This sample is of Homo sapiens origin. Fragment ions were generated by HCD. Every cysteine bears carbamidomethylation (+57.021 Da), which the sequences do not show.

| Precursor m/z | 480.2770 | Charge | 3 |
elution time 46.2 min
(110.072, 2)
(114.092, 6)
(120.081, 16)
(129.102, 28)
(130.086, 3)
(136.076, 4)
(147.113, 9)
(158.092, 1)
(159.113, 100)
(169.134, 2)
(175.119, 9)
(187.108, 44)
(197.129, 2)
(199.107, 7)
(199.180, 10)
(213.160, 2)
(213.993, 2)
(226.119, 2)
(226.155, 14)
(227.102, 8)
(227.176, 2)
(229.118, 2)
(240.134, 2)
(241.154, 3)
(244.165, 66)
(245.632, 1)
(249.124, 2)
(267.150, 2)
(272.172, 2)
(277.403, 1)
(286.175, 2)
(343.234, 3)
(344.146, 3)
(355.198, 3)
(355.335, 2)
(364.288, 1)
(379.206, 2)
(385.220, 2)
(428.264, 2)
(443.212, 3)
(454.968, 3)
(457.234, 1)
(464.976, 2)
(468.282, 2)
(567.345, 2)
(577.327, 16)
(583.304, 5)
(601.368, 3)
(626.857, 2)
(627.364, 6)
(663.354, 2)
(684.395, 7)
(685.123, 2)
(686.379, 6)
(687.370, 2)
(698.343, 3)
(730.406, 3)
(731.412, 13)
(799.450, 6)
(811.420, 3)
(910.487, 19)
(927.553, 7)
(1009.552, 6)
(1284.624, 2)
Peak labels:
m/z 147.113: y(1) +K
m/z 244.165: y(2) +P
m/z 343.234: y(3) +V
m/z 686.379: y(6) +DDL
m/z 799.450: y(7) +L
m/z 927.553: y(8) +K
m/z 577.327: y(10)^2 +PE
m/z 385.220: y(10)^3
m/z 626.857: y(11)^2 +V
m/z 187.108: b(2) +SV
m/z 286.175: b(3) +V
m/z 129.102: y(1)-H2O
m/z 130.086: y(1)-NH3
m/z 226.155: y(2)-H2O
m/z 159.113: a(2)
m/z 169.134: int. VP-CO
m/z 197.129: int. VP
m/z 199.107: int. PE-CO
m/z 213.160: int. LV
m/z 227.102: int. PE
m/z 229.118: int. LD
m/z 344.146: int. LDD
m/z 355.198: int. PEK
m/z 443.212: int. DDLV
m/z 468.282: int. PEKL
Top candidate: SVVPEKLDDLVPK 0.99
PTMs: none | Theoretical neutral mass: 1437.8079 Da | Precursor mass error: +0.9 ppm | Order not shown by the fragments: S1-V2, P4-E5, D8-L10